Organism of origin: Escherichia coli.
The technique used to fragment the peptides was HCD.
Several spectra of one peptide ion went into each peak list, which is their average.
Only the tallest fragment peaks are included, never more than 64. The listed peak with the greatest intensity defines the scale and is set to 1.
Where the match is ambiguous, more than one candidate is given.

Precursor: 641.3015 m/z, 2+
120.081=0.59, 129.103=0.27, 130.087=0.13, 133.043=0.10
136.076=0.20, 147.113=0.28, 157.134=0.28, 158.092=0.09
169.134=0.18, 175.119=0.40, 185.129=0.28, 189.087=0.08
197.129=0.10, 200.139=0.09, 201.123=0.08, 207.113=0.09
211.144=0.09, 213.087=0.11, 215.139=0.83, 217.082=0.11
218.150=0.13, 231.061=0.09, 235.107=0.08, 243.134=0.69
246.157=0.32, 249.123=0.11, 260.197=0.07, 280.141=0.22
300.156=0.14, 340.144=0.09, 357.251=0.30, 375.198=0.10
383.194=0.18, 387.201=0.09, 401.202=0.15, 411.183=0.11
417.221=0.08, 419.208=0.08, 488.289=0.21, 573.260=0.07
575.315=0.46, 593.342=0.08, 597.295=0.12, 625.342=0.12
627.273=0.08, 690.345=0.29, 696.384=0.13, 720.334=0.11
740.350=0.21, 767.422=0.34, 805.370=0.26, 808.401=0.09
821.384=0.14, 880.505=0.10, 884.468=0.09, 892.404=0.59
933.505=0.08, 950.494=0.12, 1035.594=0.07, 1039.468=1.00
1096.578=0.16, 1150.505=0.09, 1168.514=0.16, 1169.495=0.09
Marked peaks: 175.119 is y1, 246.157 is y2, 375.198 is y3, 488.289 is y4, 575.315 is y5, 690.345 is y6, 805.370 is y7, 892.404 is y8, 1039.468 is y9, 1168.514 is y10, 243.134 is b2, 158.092 is y1-NH3, 1150.505 is y10-H2O, 215.139 is a2, 201.123 is int(SI), 207.113 is int(FS-CO), 231.061 is int(DD), 235.107 is int(FS), 401.202 is int(SIEA), 120.081 is immonium F
ID: IEFSDDSIEAR
Confidence: 99%
Other possibilities: none found
Modifications: none
Protein: Ferric uptake regulation protein (fur, P0A9A9)
Taxon: Escherichia coli
Order not fixed by the main ion series: none